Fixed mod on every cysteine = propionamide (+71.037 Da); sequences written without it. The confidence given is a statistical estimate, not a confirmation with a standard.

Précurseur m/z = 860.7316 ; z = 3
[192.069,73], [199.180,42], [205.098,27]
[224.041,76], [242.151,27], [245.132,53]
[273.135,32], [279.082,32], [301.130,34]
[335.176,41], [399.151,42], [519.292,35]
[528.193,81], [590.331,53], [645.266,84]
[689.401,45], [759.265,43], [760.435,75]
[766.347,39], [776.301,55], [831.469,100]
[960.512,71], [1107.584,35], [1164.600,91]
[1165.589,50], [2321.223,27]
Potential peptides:
1) NWTNEMPGDEELGFEAAVAALGMK | 99%
Molecular formula: C112H170N28O38S2
Backbone bonds with an ion: 12 of 23
Measured neutral mass: 2579.173 Da
Order not fixed by the main ion series: N1-W2, T3-E5, P7-L12, A20-L21, G22-K24
What each peak is: 831.469 [y9], 1164.600 [y12], 645.266 [b5], 528.193 [int PGDEE], 760.435 [y8], 960.512 [y10], 776.301 [b6], 590.331 [y6], 689.401 [y7], 759.265 [b6-NH3], 399.151 [int PGDE], 335.176 [y3], 519.292 [y5], 1107.584 [y11], 301.130 [b2], 273.135 [a2], 205.098 [int GF], 242.151 [int AAV]

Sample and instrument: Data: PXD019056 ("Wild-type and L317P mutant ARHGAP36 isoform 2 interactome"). The sample was prepared from Mus musculus. Recorded for this sample: strain: NIH-3T3; material: fibroblast cells; treatment: retroviral transduction of ARHGAP36-LAP; time: 24 hours after transduction; medium: DMEM with 10% calf serum; extract: LAP tandem affinity purification (anti-GFP and S-protein beads), on-bead digest. Cleavage enzyme: trypsin.